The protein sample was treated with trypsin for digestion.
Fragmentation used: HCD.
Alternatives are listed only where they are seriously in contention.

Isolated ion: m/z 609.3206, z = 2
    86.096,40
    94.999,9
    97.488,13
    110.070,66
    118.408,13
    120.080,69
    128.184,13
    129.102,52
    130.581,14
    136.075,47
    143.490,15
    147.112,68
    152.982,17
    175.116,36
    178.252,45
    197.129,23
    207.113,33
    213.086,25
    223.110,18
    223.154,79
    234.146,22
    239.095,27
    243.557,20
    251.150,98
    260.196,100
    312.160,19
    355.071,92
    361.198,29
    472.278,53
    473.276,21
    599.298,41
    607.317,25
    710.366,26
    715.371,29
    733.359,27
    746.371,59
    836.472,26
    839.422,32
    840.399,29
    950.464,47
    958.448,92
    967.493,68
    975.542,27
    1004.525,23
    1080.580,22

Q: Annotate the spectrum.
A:
y1 +K	147.112
y2 +I	260.196
y4 +PD	472.278
y7 +GYF	839.422
y8 +Q	967.493
y9 +L	1080.580
b2 +HL	251.150
b5 +QGY	599.298
b6 +F	746.371
b8 +PD	958.448
y1-H2O	129.102
y8-NH3	950.464
b3-H2O	361.198
a2	223.154
int(PD)	213.086
imm(L/I)	86.096
imm(H)	110.070
imm(F)	120.080
imm(Y)	136.075

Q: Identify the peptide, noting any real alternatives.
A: HLQGYFPDIK
Certainty: secure

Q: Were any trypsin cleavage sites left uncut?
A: None.

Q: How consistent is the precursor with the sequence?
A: Theoretical m/z 609.3193; mass error +2.1 ppm.

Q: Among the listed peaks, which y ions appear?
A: y1, y2, y4, y7, y8 and y9.

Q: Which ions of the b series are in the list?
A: b2, b5, b6 and b8.